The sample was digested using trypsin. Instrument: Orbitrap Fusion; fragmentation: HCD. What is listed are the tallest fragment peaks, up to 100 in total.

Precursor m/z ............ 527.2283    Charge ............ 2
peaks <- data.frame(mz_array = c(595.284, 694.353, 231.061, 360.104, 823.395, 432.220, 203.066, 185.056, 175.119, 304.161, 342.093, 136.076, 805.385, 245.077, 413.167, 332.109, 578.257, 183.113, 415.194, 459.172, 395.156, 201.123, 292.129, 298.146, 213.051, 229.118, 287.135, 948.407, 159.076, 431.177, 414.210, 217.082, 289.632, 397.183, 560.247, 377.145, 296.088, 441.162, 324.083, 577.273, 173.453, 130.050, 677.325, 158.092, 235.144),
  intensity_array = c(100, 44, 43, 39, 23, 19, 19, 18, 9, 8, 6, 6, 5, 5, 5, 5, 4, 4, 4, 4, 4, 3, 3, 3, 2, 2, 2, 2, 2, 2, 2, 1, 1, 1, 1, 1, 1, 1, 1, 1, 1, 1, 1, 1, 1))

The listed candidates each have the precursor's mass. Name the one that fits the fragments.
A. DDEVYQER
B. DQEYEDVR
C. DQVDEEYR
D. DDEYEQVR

A fits best. b and y ions matched in the spectrum: 10 for A, 1 for B, 1 for C and 5 for D.

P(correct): 0.99
Fragment annotation:
136.076: immonium Y
158.092: y1-NH3+
175.119: y1+
201.123: internal-EV-CO
203.066: a2+
213.051: b2-H2O+
217.082: internal-DE-CO
229.118: internal-EV
231.061: b2+
245.077: internal-DE
287.135: y2-NH3+
289.632: y4-NH3++
292.129: internal-YQ
298.146: y4++
304.161: y2+
332.109: a3+
342.093: b3-H2O+
360.104: b3+
414.210: y3-H2O+
415.194: y3-NH3+
431.177: a4+
432.220: y3+
441.162: b4-H2O+
459.172: b4+
577.273: y4-H2O+
578.257: y4-NH3+
595.284: y4+
677.325: y5-NH3+
694.353: y5+
805.385: y6-H2O+
823.395: y6+